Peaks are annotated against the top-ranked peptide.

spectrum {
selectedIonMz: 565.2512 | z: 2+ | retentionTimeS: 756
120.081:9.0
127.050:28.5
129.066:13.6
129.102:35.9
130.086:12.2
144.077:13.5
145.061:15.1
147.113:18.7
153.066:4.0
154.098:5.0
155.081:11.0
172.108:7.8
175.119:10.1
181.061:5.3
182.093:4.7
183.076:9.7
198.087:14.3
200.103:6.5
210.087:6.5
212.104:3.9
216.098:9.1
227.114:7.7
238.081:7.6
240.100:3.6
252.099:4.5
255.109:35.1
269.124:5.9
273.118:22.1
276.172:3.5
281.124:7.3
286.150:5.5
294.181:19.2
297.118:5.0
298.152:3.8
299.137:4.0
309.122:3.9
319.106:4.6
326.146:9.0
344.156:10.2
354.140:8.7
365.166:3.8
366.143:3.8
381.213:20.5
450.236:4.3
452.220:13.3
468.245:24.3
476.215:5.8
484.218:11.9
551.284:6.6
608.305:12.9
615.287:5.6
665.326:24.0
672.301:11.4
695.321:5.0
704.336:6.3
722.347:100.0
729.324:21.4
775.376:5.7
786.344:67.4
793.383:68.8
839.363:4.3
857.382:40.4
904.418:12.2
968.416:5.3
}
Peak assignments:
147.113 → y1
294.181 → y2
381.213 → y3
468.245 → y4
672.301 → y6
729.324 → y7
365.166 → y7++
786.344 → y8
857.382 → y9
145.061 → b2
273.118 → b3
344.156 → b4
129.102 → y1-H2O
130.086 → y1-NH3
276.172 → y2-H2O
450.236 → y4-H2O
551.284 → y5-CH4SO
608.305 → y6-CH4SO
665.326 → y7-CH4SO
722.347 → y8-CH4SO
793.383 → y9-CH4SO
968.416 → y10-NH3
484.218 → y10-H2O++
127.050 → b2-H2O
255.109 → b3-H2O
326.146 → b4-H2O
129.066 → int(AG)
172.108 → int(QA-CO)
198.087 → int(SQ-H2O)
200.103 → int(QA)
216.098 → int(SQ)
319.106 → int(GGGM[Oxidation])
120.081 → immonium F
Potential peptides:
#1 GSQAGGGM[Oxidation]SSFK [0.99]
Chemical formula: C45H72N14O18S; Calculated mass: 1128.4870 Da; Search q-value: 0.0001; Protein match: Seminal vesicle secretory protein 5 (Svs5, P30933); Taxon: Mus musculus; Observed mass: 1128.488 Da; Residues the ladder does not order: G1-S2, G7-M8

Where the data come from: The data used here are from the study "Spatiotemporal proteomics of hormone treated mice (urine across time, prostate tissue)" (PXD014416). The biological source of the sample is Mus musculus. Experimental condition: material: prostate; treatment: untreated; time: 8 weeks. Enzymatic digestion was performed using trypsin. Mass spectrometer Q Exactive, fragmentation HCD.